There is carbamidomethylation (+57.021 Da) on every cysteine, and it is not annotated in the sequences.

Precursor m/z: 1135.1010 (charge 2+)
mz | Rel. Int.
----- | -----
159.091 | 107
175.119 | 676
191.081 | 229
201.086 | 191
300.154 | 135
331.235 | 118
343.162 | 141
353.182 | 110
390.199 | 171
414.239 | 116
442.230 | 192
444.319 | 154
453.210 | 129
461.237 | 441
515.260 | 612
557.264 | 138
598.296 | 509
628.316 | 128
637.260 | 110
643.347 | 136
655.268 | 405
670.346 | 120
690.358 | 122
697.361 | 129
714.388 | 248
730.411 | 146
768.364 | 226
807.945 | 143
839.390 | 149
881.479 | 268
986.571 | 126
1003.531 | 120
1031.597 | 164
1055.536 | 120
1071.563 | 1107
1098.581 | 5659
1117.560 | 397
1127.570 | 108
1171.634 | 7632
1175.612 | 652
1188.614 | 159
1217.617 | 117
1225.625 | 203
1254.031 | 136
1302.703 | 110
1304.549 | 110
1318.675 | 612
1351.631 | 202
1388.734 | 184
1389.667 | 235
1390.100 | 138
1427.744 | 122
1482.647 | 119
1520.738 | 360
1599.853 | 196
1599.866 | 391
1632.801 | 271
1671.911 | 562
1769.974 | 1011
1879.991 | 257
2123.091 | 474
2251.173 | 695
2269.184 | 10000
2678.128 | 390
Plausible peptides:
- ALEADGIPVRPGPDALVHAQDK (0.90)
Elemental formula: C99H161N29O32 | Mass error: +0.5 ppm | Explained intensity: 12% | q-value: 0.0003 | Protein match: N5-carboxyaminoimidazole ribonucleotide synthase (purK, A0ABY3Z505) | Protein's organism: Streptomyces rimosus
Fragment ions: [(390.20, "y_3"), (461.24, "y_4"), (598.30, "y_5"), (697.36, "y_6"), (881.48, "y_8"), (1599.87, "y_15"), (1769.97, "y_17"), (557.26, "b_6"), (670.35, "b_7"), (1388.73, "b_14"), (1671.91, "b_17"), (1879.99, "b_19"), (2123.09, "b_21")]

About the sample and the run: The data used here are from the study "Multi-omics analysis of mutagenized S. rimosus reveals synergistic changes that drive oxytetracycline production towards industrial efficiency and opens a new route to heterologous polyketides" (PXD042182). The biological material was derived from Streptomyces rimosus subsp. rimosus. Recorded for this sample: material: cells. Proteolysis was carried out with trypsin. Instrument used: Q Exactive HF. Processing: isotope clusters collapsed and converted to charge 1; other peaks left as measured.